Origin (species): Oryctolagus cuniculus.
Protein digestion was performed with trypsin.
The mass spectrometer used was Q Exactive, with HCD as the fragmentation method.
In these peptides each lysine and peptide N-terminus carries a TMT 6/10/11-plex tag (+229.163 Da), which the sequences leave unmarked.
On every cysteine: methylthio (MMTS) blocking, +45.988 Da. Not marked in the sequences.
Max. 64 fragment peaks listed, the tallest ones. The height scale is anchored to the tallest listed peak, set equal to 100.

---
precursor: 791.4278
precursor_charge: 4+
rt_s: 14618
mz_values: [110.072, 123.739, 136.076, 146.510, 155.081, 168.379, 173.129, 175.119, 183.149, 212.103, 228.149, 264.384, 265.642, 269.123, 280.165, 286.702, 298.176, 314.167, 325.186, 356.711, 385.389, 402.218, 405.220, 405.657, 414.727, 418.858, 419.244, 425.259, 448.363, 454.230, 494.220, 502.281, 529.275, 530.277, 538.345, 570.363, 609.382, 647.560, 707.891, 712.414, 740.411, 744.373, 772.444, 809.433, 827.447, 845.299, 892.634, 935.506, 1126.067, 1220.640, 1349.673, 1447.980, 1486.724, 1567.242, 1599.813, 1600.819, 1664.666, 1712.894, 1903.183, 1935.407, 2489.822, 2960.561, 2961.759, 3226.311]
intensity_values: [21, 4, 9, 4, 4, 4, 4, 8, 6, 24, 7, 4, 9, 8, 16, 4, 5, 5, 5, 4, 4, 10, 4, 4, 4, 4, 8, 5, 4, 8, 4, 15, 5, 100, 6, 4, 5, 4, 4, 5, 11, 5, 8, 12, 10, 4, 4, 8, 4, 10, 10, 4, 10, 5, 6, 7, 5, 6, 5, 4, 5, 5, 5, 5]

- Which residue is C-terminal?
  That is arginine (R).

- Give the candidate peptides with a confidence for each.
  DGQPLSLGPNIEIIHEGLDYYALHIR (0.99)

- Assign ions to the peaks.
  y_1 175.119
y_3 425.259
y_4 538.345
y_5 609.382
y_6 772.444
y_7 935.506
y_10 1220.640
y_11 1349.673
y_12 1486.724
y_13 1599.813
y_14 1712.894
b_2 402.218
b_3 530.277
b_5 740.411
b_6 827.447
b_6-H2O 809.433
a_3 502.281
a_5 712.414
GP internal 155.081
PN internal 212.103
GPN internal 269.123
PLS-H2O internal 280.165
PLS internal 298.176
PNI internal 325.186
PNIE internal 454.230
imm H 110.072
imm Y 136.076
y_13 isotope 1600.819